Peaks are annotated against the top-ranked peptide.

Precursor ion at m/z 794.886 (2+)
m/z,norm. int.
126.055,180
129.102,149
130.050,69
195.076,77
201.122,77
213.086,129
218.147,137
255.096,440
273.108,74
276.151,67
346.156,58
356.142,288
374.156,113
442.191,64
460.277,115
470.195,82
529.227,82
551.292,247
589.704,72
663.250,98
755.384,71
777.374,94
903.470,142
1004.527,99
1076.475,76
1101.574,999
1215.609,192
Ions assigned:
218.15	y2 +AK
460.28	y4 +LE
903.47	y8
1004.53	y9 +T
1101.57	y10 +P
551.29	y10(2+)
1215.61	y11 +N
273.11	b2 +[+42.0106]-TE
374.16	b3 +T
129.10	y1-H2O
201.12	y2-NH3
255.10	b2-H2O
356.14	b3-H2O
470.20	b4-H2O
346.16	a3
442.19	int(ETNP)
529.23	int(PTSDQ)
Hits:
* [+42.0106]-TETNPTSDQILEAK (high, 99%)
Calculated mass: 1587.7628 Da
Organism: Caenorhabditis elegans
Neutral mass: 1587.757 Da
Residues whose order the peaks leave open: T1-E2, S7-I10, L11-E12, A13-K14

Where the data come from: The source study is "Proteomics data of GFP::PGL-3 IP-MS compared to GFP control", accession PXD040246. Sample species: Caenorhabditis elegans. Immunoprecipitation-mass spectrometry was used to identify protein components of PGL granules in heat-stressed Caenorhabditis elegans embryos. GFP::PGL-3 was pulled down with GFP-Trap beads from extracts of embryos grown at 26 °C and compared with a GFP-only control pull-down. Sample details: material: embryos; treatment: heat stress (26 °C); extract: GFP-Trap immunoprecipitation. Cleaved with trypsin. Precursors were fragmented using HCD; instrument: Orbitrap Exploris 480.